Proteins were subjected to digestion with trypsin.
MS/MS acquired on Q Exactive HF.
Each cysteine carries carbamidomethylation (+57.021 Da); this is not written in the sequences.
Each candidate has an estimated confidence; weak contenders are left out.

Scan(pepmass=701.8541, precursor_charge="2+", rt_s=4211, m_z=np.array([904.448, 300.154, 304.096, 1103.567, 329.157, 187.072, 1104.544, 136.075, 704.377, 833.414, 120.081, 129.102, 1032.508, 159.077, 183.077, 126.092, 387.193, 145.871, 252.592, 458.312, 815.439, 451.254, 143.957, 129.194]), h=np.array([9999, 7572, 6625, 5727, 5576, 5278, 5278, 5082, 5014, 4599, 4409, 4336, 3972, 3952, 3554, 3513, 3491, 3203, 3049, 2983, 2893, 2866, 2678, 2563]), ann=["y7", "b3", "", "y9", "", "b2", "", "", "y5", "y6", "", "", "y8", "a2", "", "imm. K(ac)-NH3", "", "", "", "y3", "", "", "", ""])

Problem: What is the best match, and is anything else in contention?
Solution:
  DAIAQAEMDLK(+42.01)R 99%